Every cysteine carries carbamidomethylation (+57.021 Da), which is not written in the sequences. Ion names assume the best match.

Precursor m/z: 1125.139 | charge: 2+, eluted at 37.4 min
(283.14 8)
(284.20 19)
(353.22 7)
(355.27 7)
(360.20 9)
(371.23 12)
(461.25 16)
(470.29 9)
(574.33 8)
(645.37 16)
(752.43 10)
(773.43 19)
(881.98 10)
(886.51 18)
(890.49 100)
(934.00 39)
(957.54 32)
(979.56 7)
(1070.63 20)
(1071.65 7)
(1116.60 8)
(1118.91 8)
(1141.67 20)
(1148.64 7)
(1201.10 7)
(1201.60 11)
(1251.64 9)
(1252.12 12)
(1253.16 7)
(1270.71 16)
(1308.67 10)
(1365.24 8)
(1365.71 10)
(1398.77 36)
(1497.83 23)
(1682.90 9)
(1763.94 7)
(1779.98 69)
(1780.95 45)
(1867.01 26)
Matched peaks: 283.14: int PGQ, 284.20: b3, 360.20: y3, 461.25: y4, 470.29: b5, 574.33: y5, 645.37: y6, 752.43: b8, 773.43: y7, 881.98: y17-NH3^2, 886.51: y8, 890.49: y17^2, 934.00: y18^2, 957.54: y9, 979.56: b10, 1070.63: y10, 1116.60: prec-NH3^2, 1141.67: y11, 1270.71: y12, 1398.77: y13, 1497.83: y14, 1682.90: y16, 1779.98: y17, 1867.01: y18
Match: LGIVSPGQVQEALALQALTGQR (high)
Formula: C98H169N29O31
Intensity explained: 76%
Bond coverage: 16 of 21
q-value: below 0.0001
From protein: Response regulator/adenylate cyclase (MXAN_7396, Q1CVS0)
Observed mass: 2248.263 Da
Order taken from the database: L1-I3, G7-Q8, G20-R22

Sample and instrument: Organism: Myxococcus xanthus. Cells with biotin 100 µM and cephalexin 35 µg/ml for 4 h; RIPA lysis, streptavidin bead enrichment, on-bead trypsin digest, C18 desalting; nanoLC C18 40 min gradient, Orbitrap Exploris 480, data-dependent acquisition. Recorded for this sample: material: cells; treatment: biotin 100 µM and cephalexin 35 µg/ml; time: 4 h; medium: 1% CTT liquid medium; extract: streptavidin enrichment of biotinylated proteins, on-bead tryptic digest. Digestion enzyme: trypsin. Fragmentation: HCD; instrument: Orbitrap Exploris 480.